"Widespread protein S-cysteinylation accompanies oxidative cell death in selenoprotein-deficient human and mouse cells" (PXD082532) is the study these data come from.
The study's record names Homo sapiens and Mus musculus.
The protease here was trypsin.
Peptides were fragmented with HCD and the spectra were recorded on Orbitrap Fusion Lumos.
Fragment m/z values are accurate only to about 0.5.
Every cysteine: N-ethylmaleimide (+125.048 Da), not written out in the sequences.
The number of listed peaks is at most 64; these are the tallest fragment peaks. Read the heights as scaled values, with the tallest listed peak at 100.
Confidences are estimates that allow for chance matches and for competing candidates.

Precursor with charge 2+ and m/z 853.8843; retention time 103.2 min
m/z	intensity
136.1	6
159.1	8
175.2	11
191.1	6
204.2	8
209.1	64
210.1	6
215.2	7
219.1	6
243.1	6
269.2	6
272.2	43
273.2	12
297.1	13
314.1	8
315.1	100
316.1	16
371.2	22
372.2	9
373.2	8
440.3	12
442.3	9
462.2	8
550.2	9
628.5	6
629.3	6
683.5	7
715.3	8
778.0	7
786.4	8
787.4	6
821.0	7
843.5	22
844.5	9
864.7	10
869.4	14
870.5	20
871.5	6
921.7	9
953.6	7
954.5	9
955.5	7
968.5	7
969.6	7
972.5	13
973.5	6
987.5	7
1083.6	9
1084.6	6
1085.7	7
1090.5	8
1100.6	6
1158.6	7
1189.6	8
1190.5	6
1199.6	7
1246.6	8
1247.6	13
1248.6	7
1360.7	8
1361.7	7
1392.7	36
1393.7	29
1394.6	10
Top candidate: EYFSWEGAFQHVGK with a sodium ion in place of a proton (+21.982 Da); the site is not settled [0.90]
Taxon: Homo sapiens; Precursor neutral mass: 1705.754 Da
Matched peaks: 204.2 is y2; 440.3 is y4; 715.3 is y6; 786.4 is y7; 843.5 is y8; 972.5 is y9; 1158.6 is y10; 1392.7 is y12; 315.1 is b2; 462.2 is b3; 550.2 is y5-H2O; 954.5 is y9-H2O; 297.1 is b2-H2O; 136.1 is immonium Y; 159.1 is immonium W; 844.5 is y8+i; 973.5 is y9+i; 1393.7 is y12+i